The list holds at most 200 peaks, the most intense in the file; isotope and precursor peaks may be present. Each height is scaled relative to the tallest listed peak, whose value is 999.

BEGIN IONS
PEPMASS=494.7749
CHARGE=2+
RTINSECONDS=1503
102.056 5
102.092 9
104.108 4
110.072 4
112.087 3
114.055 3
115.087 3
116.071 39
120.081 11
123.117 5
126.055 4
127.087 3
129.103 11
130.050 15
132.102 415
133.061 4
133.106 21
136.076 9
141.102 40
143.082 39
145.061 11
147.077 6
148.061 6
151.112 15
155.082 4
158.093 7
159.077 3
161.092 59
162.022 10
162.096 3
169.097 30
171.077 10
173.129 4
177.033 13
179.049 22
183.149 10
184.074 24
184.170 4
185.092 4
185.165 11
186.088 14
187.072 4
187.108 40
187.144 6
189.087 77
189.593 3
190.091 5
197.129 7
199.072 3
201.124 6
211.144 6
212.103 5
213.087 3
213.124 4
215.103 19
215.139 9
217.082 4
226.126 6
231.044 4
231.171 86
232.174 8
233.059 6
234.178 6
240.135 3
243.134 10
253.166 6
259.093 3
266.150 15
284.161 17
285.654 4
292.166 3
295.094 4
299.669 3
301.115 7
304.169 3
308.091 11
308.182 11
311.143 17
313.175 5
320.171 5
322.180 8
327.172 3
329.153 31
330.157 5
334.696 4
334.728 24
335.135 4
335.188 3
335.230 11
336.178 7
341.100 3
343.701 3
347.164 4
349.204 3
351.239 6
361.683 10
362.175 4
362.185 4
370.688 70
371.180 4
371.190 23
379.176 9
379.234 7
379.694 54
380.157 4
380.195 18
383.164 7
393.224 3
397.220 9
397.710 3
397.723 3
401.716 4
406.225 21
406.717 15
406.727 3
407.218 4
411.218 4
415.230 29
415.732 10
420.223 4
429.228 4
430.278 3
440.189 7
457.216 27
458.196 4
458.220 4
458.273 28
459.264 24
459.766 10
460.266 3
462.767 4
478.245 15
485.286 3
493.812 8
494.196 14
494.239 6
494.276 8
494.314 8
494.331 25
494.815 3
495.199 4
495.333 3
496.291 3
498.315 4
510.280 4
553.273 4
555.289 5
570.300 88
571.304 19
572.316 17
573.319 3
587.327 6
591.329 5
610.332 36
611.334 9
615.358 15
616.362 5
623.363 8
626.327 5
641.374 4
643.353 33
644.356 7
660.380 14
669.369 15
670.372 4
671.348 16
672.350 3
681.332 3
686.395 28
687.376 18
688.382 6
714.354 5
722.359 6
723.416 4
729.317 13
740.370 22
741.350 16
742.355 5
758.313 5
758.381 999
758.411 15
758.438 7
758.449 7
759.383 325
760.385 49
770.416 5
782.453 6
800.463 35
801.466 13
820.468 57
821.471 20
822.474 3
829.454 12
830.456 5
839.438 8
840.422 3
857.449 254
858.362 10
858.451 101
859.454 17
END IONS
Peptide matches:
* STIRNADVI	0.99
Precursor mass error: +0.3 ppm
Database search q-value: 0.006
Protein match: Phosphatidylcholine translocator ABCB4 (Abcb4, P21440)
Protein positions: 589-597
Species: Mus musculus
Precursor neutral mass: 987.535 Da
Order taken from the database: S1-T2
Assignments:
132.102	y_1
231.171	y_2
687.376	y_6
800.463	y_7
189.087	b_2
458.273	b_4
572.316	b_5
643.353	b_6
322.180	b_6++
758.381	b_7
379.694	b_7++
857.449	b_8
429.228	b_8++
669.369	y_6-H2O
335.188	y_6-H2O++
782.453	y_7-H2O
171.077	b_2-H2O
284.161	b_3-H2O
555.289	b_5-NH3
626.327	b_6-NH3
313.175	b_6-H2O++
740.370	b_7-H2O
741.350	b_7-NH3
370.688	b_7-H2O++
371.180	b_7-NH3++
839.438	b_8-H2O
840.422	b_8-NH3
420.223	b_8-H2O++
161.092	a_2
430.278	a_4
615.358	a_6
829.454	a_8
158.093	int(NA-CO)
159.077	int(AD-CO)
186.088	int(NA)
187.072	int(AD)
187.108	int(DV-CO)
187.144	int(TI-CO)
197.129	int(TI-H2O)
215.103	int(DV)
215.139	int(TI)
301.115	int(NAD)
457.216	int(RNAD)
485.286	int(TIRN)
112.087	imm R-NH3
133.106	y_1 isotope
162.096	a_2 isotope
190.091	b_2 isotope
232.174	y_2 isotope
371.190	b_7-H2O++ isotope
380.195	b_7++ isotope
458.220	int(RNAD) isotope
573.319	b_5 isotope
616.362	a_6 isotope
644.356	b_6 isotope
670.372	y_6-H2O isotope
688.382	y_6 isotope
742.355	b_7-NH3 isotope
801.466	y_7 isotope
830.456	a_8 isotope
858.451	b_8 isotope
859.454	b_8 2nd isotope

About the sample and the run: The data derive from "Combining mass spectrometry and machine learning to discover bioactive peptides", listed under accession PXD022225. Species sampled: Mus musculus. Protease digestion: not performed. The experiment used HCD for fragmentation.